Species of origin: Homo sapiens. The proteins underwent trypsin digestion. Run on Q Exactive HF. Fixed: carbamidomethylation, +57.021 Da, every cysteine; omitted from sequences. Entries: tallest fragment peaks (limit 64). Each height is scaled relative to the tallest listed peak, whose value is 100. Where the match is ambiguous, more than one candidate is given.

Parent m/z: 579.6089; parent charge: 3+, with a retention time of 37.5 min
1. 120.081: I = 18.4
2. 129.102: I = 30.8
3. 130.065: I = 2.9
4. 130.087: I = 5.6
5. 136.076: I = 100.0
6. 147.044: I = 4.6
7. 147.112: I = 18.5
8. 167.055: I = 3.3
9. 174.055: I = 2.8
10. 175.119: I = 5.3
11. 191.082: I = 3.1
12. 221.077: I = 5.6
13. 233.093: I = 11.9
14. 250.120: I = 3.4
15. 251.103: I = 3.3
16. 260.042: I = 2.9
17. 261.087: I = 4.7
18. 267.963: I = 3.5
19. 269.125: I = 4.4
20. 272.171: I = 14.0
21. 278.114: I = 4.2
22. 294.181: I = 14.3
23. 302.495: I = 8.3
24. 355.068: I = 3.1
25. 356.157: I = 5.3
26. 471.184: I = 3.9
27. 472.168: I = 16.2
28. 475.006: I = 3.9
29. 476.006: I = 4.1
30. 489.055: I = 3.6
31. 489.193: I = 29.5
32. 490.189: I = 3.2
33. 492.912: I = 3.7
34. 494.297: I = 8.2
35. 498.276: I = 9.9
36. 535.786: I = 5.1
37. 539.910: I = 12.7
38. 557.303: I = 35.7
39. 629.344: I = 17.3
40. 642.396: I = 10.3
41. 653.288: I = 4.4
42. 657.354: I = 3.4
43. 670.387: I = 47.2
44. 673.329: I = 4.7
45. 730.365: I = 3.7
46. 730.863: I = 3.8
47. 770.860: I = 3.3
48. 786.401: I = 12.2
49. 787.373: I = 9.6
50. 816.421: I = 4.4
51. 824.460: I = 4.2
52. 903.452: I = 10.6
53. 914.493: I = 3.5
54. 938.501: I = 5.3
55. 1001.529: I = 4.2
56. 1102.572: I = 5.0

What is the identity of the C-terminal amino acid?
The residue is lysine (K).

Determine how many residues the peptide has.
It contains 14 residues.

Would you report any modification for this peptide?
Yes: deamidation on Q9.

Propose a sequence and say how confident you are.
YNNENTSKQ[Deamidated]YSLFK (0.99)

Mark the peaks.
120.08 imm(F)
129.10 y1-H2O
130.09 y1-NH3
136.08 imm(Y)
147.11 y1
250.12 a2
261.09 b2-NH3
278.11 b2
294.18 y2
494.30 y4
657.35 y5
673.33 y11++
730.37 y12++
730.86 y12++ 13C
786.40 y6
787.37 y13++
914.49 y7
1001.53 y8
1102.57 y9

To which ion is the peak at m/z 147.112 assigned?
It is y1 at m/z 147.112: the last residue (K), charge 1+.

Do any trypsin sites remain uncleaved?
The count is 1, after K8.